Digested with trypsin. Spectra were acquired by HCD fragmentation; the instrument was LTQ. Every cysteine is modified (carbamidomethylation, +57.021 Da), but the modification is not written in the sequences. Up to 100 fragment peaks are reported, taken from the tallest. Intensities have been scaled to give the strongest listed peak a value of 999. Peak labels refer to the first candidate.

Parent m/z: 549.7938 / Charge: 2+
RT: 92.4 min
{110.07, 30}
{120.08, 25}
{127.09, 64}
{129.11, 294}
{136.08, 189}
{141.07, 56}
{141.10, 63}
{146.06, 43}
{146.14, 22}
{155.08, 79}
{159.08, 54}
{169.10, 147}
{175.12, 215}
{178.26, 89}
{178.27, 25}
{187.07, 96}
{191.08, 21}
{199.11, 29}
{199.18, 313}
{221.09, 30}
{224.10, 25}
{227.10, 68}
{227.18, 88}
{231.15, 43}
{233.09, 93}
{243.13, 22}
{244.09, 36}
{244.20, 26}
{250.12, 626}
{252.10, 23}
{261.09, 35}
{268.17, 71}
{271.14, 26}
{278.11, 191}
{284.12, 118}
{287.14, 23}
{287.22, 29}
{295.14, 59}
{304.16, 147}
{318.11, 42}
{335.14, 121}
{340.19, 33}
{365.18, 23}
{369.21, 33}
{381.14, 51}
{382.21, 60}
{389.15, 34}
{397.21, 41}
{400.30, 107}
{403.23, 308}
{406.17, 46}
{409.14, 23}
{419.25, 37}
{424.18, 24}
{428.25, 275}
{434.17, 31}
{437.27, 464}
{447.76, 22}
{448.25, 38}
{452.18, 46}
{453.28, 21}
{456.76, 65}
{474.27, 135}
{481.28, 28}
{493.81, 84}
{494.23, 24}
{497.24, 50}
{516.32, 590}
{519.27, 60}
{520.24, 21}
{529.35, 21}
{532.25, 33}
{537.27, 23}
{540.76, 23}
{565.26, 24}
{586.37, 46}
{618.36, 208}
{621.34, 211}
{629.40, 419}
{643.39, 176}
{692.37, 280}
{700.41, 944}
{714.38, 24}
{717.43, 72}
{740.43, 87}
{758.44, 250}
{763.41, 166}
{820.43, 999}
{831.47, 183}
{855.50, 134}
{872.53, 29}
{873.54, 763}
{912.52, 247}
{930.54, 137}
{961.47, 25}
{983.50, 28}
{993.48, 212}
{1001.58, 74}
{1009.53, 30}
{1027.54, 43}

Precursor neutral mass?
The expression (m/z − 1.00728) × 2 evaluates to 1097.573 Da.

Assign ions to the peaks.
175.12: y1 +R
304.16: y2 +E
403.23: y3 +V
516.32: y4 +L
629.40: y5 +L
758.44: y6 +E
855.50: y7 +P
428.25: y7++
912.52: y8 +G
456.76: y8++
1027.54: y9 +D
187.07: b2 +AD
244.09: b3 +G
287.14: y2-NH3
740.43: y6-H2O
419.25: y7-H2O++
447.76: y8-H2O++
1009.53: y9-H2O
452.18: b5-H2O
565.26: b6-H2O
159.08: a2
284.12: internal GPE
340.19: internal PEL
397.21: internal GPEL

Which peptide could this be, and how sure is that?
ADGPELLVER
ID confidence: 99%

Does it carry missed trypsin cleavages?
None present.

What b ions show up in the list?
b2 and b3.

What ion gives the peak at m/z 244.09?
Assignment for m/z 244.09: b3, i.e. the first 3 residues (ADG), charge 1+.